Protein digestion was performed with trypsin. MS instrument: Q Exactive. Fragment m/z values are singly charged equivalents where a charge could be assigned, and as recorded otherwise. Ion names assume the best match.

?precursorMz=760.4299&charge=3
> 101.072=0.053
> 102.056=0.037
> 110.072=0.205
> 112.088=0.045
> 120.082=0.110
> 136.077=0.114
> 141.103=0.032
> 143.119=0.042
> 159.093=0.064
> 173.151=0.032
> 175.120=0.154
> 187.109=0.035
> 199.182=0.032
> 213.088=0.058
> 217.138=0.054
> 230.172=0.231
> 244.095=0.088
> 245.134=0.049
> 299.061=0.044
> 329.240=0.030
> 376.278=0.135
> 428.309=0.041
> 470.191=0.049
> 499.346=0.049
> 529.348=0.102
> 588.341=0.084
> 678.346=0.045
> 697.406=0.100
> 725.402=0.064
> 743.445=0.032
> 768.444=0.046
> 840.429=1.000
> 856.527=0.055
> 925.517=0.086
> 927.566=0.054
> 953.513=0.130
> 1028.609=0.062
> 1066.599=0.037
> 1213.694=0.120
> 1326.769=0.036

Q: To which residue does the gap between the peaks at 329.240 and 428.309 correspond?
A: Spacing 99.069 -> valine (V), residue mass 99.068.

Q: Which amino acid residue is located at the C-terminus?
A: It is arginine (R).

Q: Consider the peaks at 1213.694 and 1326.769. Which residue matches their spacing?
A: A gap of 113.075 fits leucine or isoleucine (L/I), residue mass 113.084.

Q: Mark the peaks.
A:
175.120,y1
529.348,y5
743.445,y7
856.527,y8
927.566,y9
1028.609,y10
1213.694,y12
1326.769,y13
329.240,b1
428.309,b2
588.341,b3
725.402,b4
840.429,b5
953.513,b6
1066.599,b7
697.406,a4
925.517,a6
101.072,imm(Q)
110.072,imm(H)
112.088,imm(R-NH3)
230.172,intact tag

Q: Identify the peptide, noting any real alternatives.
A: [TMT6plex]-VVC[Carbamidomethyl]HDILGQTALVDLAGLR (0.99)

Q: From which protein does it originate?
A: Aconitate hydratase A (acnM, Q937N8), residues 77 to 95 (other genes whose proteins hold it: 3).

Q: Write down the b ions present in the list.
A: b1, b2, b3, b4, b5, b6 and b7.

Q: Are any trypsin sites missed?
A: No missed cleavages.